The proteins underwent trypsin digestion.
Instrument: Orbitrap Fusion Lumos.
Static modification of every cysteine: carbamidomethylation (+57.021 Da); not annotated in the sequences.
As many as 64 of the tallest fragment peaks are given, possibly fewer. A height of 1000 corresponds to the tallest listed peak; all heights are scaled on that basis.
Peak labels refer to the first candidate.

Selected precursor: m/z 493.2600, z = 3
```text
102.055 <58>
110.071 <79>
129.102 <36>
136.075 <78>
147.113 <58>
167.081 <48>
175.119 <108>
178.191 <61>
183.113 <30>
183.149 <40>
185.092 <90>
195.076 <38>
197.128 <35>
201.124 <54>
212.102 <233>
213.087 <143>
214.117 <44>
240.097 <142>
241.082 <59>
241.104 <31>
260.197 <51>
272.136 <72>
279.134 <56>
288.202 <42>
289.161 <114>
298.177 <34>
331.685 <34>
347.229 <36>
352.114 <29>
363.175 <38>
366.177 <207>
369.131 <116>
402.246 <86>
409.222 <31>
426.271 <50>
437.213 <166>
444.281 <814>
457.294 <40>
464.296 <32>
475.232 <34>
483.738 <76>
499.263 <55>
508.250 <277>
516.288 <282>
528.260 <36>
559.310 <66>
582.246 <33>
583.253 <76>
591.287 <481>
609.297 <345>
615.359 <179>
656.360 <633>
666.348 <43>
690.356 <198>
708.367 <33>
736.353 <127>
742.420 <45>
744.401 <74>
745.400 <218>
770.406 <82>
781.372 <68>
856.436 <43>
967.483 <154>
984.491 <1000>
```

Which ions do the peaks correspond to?
444.281 -> y4, 656.360 -> y6, 591.287 -> b6-H2O, 609.297 -> b6, 508.250 -> b5, 212.102 -> int. NP, 366.177 -> b3, 690.356 -> b7-H2O, 437.213 -> b4, 213.087 -> int. PD, 185.092 -> int. PS, 770.406 -> y7, 110.071 -> Imm-H, 559.310 -> y5, 147.113 -> y1, 201.124 -> a2, 260.197 -> y2, 426.271 -> y4-H2O, 167.081 -> int. PS-H2O, 214.117 -> int. VN, 347.229 -> y3, 129.102 -> y1-H2O, 298.177 -> int. PSL, 708.367 -> b7, 409.222 -> a4

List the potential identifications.
DLHAATVNPDPSLK, 99%

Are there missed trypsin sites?
None were missed.